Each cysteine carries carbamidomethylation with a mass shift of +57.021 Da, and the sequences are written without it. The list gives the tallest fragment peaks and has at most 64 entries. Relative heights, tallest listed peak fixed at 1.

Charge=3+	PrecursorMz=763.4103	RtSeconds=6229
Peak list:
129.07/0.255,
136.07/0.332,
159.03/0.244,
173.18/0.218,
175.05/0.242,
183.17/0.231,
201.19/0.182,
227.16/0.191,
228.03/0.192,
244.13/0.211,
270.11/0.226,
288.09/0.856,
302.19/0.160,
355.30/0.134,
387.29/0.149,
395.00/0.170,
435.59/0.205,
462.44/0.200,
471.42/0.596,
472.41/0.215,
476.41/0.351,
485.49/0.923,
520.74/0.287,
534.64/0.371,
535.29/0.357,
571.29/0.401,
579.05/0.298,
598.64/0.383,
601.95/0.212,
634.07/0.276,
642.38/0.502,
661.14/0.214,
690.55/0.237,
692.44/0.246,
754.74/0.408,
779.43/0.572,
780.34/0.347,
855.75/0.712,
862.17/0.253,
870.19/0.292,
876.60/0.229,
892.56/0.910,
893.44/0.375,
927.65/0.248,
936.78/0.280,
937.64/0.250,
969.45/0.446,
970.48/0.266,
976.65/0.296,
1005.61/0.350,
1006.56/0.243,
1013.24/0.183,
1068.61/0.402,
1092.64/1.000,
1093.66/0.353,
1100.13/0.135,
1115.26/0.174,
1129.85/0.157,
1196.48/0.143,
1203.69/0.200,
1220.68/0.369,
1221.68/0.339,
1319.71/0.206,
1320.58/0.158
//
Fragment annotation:
y6+	692.44
y7+ +S	779.43
y8+ +I	892.56
y9+ +I	1005.61
y10+ +S	1092.64
y11+ +Q	1220.68
y12+ +V	1319.71
b8+	969.45
b8++	485.49
b9+ +V	1068.61
b10+ +Q	1196.48
b10++	598.64
b11++ +S	642.38
b15++	855.75
y1-H2O+	129.07
y11-NH3+	1203.69
y11-H2O++	601.95
imm(Y)	136.07
y7+ 13C	780.34
y8+ 13C	893.44
b8+ 13C	970.48
y9+ 13C	1006.56
y10+ 13C	1093.66
y11+ 13C	1221.68
y12+ 13C	1320.58
Putative peptide: HKEQSPYVVQSIISLIMGMK
ID confidence: 99%
PTMs: none
Monoisotopic mass: 2287.2068 Da
Error: +1.0 ppm
Intensity explained: 50%
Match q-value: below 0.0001
Protein match: Protein furry homolog (Fry, E9Q8I9)
Residues the ladder does not order: H1-V8, I16-K20

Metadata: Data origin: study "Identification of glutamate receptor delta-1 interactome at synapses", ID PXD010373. Sampled organism(s): Mus musculus. The study maps proteins that bind the glutamate receptor delta-1 (GluD1) at developing synapses, to explain how it organises inhibitory synapses. GluD1 was immunoprecipitated from synaptic membrane fractions of postnatal day 15 mouse brains in three independent replicates, each compared with a control pull-down using total rabbit IgG. Sample details: strain: Swiss; material: brain synaptic membrane fraction; time: postnatal day 15; extract: immunoprecipitation, on-bead tryptic digest. Peptides were produced with trypsin as the protease. MS/MS on Orbitrap Fusion Lumos, fragmentation by HCD. Expect fragment mass errors of up to 0.5 m/z.